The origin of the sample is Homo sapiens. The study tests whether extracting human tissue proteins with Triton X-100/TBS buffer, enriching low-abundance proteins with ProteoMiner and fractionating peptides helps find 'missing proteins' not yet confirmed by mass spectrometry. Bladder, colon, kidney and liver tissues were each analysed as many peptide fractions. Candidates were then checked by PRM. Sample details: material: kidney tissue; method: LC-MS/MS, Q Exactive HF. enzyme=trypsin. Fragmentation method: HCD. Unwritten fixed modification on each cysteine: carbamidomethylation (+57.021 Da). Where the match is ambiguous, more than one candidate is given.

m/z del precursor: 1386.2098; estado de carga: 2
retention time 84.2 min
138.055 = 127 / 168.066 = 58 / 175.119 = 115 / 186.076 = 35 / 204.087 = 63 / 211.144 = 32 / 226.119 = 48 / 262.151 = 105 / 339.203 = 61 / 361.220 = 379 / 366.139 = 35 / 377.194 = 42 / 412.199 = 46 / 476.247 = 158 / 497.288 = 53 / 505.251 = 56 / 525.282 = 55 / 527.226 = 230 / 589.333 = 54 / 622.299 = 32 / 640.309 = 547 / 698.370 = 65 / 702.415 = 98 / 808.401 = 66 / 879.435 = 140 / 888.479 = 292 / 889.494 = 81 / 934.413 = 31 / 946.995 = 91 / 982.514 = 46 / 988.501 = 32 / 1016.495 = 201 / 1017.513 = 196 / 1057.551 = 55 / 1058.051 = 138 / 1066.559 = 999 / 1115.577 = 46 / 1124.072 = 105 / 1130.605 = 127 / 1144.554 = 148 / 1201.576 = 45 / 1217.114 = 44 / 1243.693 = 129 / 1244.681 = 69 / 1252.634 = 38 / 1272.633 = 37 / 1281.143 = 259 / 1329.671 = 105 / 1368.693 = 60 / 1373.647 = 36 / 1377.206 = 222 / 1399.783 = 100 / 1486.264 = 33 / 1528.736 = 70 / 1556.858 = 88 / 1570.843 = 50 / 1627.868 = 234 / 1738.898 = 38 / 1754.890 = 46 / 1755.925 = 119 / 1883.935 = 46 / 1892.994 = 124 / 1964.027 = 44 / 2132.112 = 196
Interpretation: LPGAWDPAAHQGGNGVLLEGELIDVSR
Confidence in the match: very strong
Mods: none
Calculated mass: 2770.4038 Da
Precursor error: +0.4 ppm
Organism: Homo sapiens
Precursor neutral mass: 2770.405 Da
Residues whose order the peaks leave open: P7-A8, G13-N14, G15-V16, G20-E21
Interpreted peaks: 175.119 (y1); 262.151 (y2); 361.220 (y3); 476.247 (y4); 589.333 (y5); 702.415 (y6); 888.479 (y8); 1017.513 (y9); 1130.605 (y10); 1243.693 (y11); 1399.783 (y13); 1570.843 (y15); 1627.868 (y16); 1755.925 (y17); 1892.994 (y18); 946.995 (y18²⁺); 1964.027 (y19); 982.514 (y19²⁺); 2132.112 (y21); 1066.559 (y21²⁺); 1124.072 (y22²⁺); 1217.114 (y23²⁺); 1252.634 (y24²⁺); 1281.143 (y25²⁺); 1329.671 (y26²⁺); 211.144 (b2); 339.203 (b4); 525.282 (b5); 640.309 (b6); 808.401 (b8); 879.435 (b9); 1016.495 (b10); 1144.554 (b11); 1201.576 (b12); 1528.736 (b16); 1754.890 (b18); 1883.935 (b19); 1738.898 (y17-NH3); 1057.551 (y21-H2O²⁺); 1058.051 (y21-NH3²⁺); 1272.633 (y25-NH3²⁺); 622.299 (b6-H2O); 497.288 (a5); 988.501 (a10); 1377.206 (parent-H2O²⁺); 226.119 (internal PGA); 377.194 (internal PAAH); 412.199 (internal PGAW); 505.251 (internal PAAHQ); 527.226 (internal PGAWD)